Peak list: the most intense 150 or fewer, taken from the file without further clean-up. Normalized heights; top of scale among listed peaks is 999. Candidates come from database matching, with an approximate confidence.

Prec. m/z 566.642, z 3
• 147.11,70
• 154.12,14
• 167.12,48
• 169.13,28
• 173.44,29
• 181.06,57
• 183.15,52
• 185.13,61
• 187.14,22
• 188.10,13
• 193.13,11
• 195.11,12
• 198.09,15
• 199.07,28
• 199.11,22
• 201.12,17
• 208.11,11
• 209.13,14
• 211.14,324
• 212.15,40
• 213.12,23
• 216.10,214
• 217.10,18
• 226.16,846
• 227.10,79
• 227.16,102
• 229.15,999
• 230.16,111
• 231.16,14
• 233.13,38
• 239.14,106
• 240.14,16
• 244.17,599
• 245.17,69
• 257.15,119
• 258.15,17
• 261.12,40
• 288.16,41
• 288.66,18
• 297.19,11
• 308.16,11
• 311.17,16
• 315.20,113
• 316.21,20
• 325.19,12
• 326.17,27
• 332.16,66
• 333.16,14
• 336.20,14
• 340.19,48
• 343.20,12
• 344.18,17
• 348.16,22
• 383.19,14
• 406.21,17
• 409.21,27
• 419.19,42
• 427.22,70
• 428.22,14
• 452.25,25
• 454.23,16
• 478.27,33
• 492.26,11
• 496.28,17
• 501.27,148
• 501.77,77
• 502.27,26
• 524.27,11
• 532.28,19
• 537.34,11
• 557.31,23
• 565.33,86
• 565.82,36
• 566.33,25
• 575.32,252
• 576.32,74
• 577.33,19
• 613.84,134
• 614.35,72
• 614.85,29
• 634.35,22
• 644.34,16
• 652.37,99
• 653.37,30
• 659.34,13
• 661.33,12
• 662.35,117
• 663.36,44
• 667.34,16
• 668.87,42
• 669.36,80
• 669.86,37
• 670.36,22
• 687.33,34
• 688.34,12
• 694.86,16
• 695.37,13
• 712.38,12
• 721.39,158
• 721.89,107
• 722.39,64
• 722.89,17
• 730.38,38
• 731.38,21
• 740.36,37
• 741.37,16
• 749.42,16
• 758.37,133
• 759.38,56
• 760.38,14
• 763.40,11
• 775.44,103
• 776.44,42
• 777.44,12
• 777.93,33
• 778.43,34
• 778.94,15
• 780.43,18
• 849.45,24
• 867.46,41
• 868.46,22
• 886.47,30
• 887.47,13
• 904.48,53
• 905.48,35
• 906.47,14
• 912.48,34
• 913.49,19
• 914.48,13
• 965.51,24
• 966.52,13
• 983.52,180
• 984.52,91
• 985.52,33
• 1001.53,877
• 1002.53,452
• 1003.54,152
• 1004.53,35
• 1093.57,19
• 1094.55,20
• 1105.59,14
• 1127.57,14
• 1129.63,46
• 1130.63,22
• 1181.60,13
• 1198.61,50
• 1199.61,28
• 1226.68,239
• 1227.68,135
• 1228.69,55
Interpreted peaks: 147.11: y1 +K | 244.17: y2 +P | 315.20: y3 +A | 478.27: y4 +Y | 575.32: y5 +P | 288.16: y5++ | 662.35: y6 +S | 775.44: y7 +L | 904.48: y8 +E | 1001.53: y9 +P | 501.27: y9++ | 1129.63: y10 +K | 1226.68: y11 +P | 613.84: y11++ | 452.25: y12+++ +Q | 721.39: y13++ +S | 777.93: y14++ +I | 257.15: b2 +[+42.0106]-TI | 344.18: b3 +S | 226.16: y2-H2O | 297.19: y3-H2O | 644.34: y6-H2O | 886.47: y8-H2O | 983.52: y9-H2O | 492.26: y9-H2O++ | 668.87: y12-H2O++ | 669.36: y12-NH3++ | 712.38: y13-H2O++ | 239.14: b2-H2O | 326.17: b3-H2O | 454.23: b4-H2O | 1105.59: b10-H2O | 229.15: a2 | 188.10: internal SQ-CO | 198.09: internal SQ-H2O | 199.11: internal PE-CO | 201.12: internal IS | 216.10: internal SQ | 227.10: internal PE | 233.13: internal PY-CO | 261.12: internal PY | 332.16: internal PYA | 340.19: internal PEL | 348.16: internal SPY | 419.19: internal SPYA | 427.22: internal PELS | 524.27: internal PELSP | 652.37: internal PKPELS | 687.33: internal PELSPY | 217.10: internal SQ M+1 | 227.16: y2-H2O M+1 | 230.16: a2 M+1 | 231.16: a2 M+2 | 240.14: b2-H2O M+1 | 245.17: y2 M+1 | 258.15: b2 M+1 | 288.66: y5++ M+1 | 316.21: y3 M+1 | 333.16: internal PYA M+1 | 428.22: internal PELS M+1 | 501.77: y9++ M+1 | 502.27: y9++ M+2 | 576.32: y5 M+1 | 577.33: y5 M+2 | 614.35: y11++ M+1 | 614.85: y11++ M+2 | 653.37: internal PKPELS M+1 | 663.36: y6 M+1 | 669.86: y12-NH3++ M+1 | 670.36: y12-NH3++ M+2 | 688.34: internal PELSPY M+1 | 721.89: y13++ M+1 | 722.39: y13++ M+2 | 722.89: y13++ M+3 | 776.44: y7 M+1 | 777.44: y7 M+2 | 778.43: y14++ M+1 | 778.94: y14++ M+2 | 887.47: y8-H2O M+1 | 905.48: y8 M+1 | 906.47: y8 M+2 | 984.52: y9-H2O M+1 | 985.52: y9-H2O M+2 | 1002.53: y9 M+1 | 1003.54: y9 M+2 | 1004.53: y9 M+3 | 1130.63: y10 M+1 | 1227.68: y11 M+1 | 1228.69: y11 M+2
Possible sequences:
1. [+42.0106]-TISQPKPELSPYAPK | 0.90
PTMs: acetylation on the N-terminus
Calculated mass: 1696.9036 Da
Share of listed intensity explained: 82%
Cleavages seen: 14 of 14
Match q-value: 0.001
Protein's organism: Clostridioides difficile

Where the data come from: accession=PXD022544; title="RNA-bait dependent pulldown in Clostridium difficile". Species sampled: Clostridioides difficile 630. Sample details: strain: 630; material: cell lysate; extract: RNA-bait pull-down eluate (streptavidin beads). Proteolysis: trypsin. MS/MS on Orbitrap Fusion, fragmentation by HCD.